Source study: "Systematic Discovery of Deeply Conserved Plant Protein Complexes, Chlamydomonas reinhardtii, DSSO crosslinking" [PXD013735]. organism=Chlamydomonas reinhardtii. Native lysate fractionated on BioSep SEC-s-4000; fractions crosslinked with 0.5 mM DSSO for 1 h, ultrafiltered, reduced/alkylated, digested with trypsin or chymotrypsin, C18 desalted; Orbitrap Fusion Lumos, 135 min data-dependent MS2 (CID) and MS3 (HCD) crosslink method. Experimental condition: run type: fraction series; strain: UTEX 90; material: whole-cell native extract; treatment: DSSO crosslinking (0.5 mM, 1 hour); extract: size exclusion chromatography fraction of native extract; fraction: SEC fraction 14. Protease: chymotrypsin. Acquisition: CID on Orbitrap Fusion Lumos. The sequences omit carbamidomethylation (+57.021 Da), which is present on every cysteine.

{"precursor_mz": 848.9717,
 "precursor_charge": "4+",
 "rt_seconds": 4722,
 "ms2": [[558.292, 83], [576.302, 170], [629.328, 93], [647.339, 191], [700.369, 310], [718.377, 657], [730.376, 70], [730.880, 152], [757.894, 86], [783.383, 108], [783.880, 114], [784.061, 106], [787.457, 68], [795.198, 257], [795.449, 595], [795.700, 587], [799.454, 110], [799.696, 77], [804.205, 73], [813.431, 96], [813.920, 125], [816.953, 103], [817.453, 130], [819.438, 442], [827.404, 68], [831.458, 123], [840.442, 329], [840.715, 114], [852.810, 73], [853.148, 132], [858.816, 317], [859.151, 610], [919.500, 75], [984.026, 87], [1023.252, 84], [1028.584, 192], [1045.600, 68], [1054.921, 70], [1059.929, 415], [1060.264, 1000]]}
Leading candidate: NTPADVIGVRGSDVIIVGRGVIKAADPAAAAKQY (60%)
Neutral mass: 3391.858 Da
Explained peaks: 1060.264 -> y32(3+)+i, 859.151 -> b26(3+)+i, 795.449 -> b16-H2O(2+), 819.438 -> y8, 1059.929 -> y32(3+), 858.816 -> b26(3+), 700.369 -> y14-NH3(2+), 795.198 -> y32(4+), 1028.584 -> b32(3+)